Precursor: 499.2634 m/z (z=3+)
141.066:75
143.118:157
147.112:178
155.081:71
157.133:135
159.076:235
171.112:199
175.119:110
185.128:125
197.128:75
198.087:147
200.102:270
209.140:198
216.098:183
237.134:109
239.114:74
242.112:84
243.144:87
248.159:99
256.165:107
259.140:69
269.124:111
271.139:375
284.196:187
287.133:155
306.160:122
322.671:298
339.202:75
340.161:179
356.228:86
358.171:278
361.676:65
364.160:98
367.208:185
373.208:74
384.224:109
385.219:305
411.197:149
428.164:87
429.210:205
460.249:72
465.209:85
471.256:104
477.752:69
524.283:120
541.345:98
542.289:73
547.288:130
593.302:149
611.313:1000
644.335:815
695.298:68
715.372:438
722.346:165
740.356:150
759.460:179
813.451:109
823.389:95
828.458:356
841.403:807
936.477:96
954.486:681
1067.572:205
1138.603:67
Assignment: ASGAAAIITEPEHTK (confidence 99%)
PTMs: none | Elemental formula: C64H106N18O23 | Cleavages seen: 12 of 14 | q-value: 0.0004 | Protein match: Protein RCC2 (Rcc2, F1LVV4) | Organism: Rattus norvegicus | Observed mass: 1494.768 Da | Order taken from the database: A1-S2, P11-E12
Assigned peaks: y5 611.313; y7 841.403; y8 954.486; int GAAA 271.139; y3 385.219; b5 358.171; int GAA 200.102; b2 159.076; b6 429.210; y9 1067.572; y3-H2O 367.208; b3 216.098; b5-H2O 340.161; y1 147.112; y6-H2O 722.346; b4 287.133; y6 740.356; b6-H2O 411.197; y5-H2O 593.302; b3-H2O 198.087; int AI-CO 157.133; int AI 185.128; y5++ 306.160; b7-H2O 524.283; b4-H2O 269.124; int AAI 256.165; y2 248.159; int PEH 364.160; y8-H2O 936.477; y7-H2O 823.389; int PEHT 465.209; b2-H2O 141.066; int HT 239.114; b7 542.289; a4 259.140; y8++ 477.752; y10 1138.603; y6-H2O++ 361.676

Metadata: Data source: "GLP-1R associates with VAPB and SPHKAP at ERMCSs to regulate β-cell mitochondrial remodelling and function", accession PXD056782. Sampled organism(s): Rattus norvegicus. The peptides come from proteins digested with trypsin. MS instrument: Q Exactive | fragmentation: HCD.